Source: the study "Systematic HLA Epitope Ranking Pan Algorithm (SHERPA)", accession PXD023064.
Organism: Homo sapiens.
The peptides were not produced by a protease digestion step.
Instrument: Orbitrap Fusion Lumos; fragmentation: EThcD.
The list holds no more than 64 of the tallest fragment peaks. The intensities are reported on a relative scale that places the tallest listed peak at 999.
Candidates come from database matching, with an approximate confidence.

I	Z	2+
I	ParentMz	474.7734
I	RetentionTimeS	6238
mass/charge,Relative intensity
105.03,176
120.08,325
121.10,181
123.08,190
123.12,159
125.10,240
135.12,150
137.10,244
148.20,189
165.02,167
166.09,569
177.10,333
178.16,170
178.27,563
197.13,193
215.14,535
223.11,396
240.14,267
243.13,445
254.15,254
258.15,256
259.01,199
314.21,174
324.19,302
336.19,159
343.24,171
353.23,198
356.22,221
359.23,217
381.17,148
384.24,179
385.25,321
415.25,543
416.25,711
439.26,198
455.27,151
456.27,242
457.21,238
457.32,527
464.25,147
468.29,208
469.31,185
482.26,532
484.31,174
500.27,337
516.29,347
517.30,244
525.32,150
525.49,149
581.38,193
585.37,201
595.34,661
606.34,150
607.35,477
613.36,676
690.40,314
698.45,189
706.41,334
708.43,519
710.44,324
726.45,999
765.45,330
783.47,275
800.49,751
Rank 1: EIVGTLLGF
Probability correct: 0.99
Alternative assignments: nothing close
Precursor mass error: -0.6 ppm
Cleavages seen: 7 of 8
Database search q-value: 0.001
Protein: U6 snRNA-associated Sm-like protein LSm5 (LSM5, Q9Y4Y9)
Species: Homo sapiens
Measured neutral mass: 947.532 Da
Peak assignments: 120.08 [immonium F], 166.09 [y1], 215.14 [a2], 223.11 [y2], 240.14 [internal VGT-18], 243.13 [b2], 258.15 [internal VGT], 314.21 [a3], 324.19 [b3-18], 336.19 [y3], 359.23 [c3], 385.25 [internal GTLL], 415.25 [c4-1], 416.25 [c4], 482.26 [b5-18], 500.27 [b5], 516.29 [c5-1], 517.30 [c5], 585.37 [a6], 595.34 [b6-18], 607.35 [y6], 613.36 [b6], 690.40 [z7], 698.45 [a7], 706.41 [y7], 708.43 [b7-18], 726.45 [b7], 765.45 [b8-18], 783.47 [b8], 800.49 [c8]